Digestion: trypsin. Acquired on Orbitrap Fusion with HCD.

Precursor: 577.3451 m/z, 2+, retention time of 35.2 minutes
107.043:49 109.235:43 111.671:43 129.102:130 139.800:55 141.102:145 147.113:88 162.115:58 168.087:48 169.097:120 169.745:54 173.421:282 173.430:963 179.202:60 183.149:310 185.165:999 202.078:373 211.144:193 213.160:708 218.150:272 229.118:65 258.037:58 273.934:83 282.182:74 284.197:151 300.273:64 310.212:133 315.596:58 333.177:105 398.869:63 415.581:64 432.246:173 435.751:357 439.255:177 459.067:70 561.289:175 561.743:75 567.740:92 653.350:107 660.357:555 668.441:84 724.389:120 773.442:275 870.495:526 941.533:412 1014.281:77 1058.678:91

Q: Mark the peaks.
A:
- 147.113: y1
- 218.150: y2
- 333.177: y3
- 432.246: y4
- 561.289: y5
- 660.357: y6
- 773.442: y7
- 870.495: y8
- 435.751: y8^2+
- 941.533: y9
- 213.160: b2
- 284.197: b3
- 129.102: y1-18
- 185.165: a2
- 141.102: internal AP-28
- 169.097: internal AP
- 183.149: internal PI-28
- 211.144: internal PI
- 229.118: internal VE
- 282.182: internal API
- 310.212: internal PIV
- 439.255: internal PIVE
- 653.350: internal PIVEVD

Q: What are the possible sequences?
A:
- LVAPIVEVDAK (99%)

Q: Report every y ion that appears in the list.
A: y1, y2, y3, y4, y5, y6, y7, y8 and y9.

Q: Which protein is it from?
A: Titin isoform X1 (ttn.2, A0A1S3PNJ9, Salmo salar), residues 15879 to 15889.

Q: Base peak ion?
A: The ion observed at m/z 185.165 is a2. It represents the first 2 residues (LV), charge 1+, minus CO.

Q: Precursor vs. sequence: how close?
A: +0.2 ppm, based on a calculated m/z of 577.3450.